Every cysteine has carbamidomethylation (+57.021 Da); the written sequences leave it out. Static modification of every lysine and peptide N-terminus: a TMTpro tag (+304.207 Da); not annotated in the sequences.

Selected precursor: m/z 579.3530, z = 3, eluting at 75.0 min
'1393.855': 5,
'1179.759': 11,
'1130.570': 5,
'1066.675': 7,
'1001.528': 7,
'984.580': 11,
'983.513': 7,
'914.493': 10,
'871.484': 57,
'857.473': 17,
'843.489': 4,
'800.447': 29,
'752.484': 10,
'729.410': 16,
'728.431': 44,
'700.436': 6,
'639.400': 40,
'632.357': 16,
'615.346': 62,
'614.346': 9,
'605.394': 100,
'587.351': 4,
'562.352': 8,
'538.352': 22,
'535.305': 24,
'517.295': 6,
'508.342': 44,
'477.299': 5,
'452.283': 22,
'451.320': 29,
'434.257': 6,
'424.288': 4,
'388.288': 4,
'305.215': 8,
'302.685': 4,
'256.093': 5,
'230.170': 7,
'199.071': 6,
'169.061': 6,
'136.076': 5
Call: ETPPAALITSK
Confidence: confident
Formula: C66[13C]14H136N14[15N]4O23
Calculated monoisotopic mass: 1735.0377 Da
Precursor mass error: -0.3 ppm
Backbone bonds with an ion: 10 of 10
Precursor neutral mass: 1735.037 Da
Assigned peaks:
305.215  cleaved tag
434.257  b1
451.320  y1
517.295  b2-18
535.305  b2
538.352  y2
614.346  b3-18
632.357  b3
639.400  y3
729.410  b4
752.484  y4
800.447  b5
843.489  a6
871.484  b6
Apparently also in the isolation window: FYIEGSEPGK (3+), giving y2 508.342, y3 605.394, b2 615.346, b3 728.431, b4 857.473, b5 914.493, b6 1001.528, b7 1130.570

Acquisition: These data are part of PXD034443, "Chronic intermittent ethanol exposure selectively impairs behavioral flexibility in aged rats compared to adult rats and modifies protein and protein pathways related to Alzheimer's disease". Source species: Rattus norvegicus. The sample: material: hippocampus; time: young adult (8 weeks old at start); tmt mix: ethanol gavage and water gavage rats; fraction: 5. enzyme=trypsin. Data were collected on Q Exactive HF.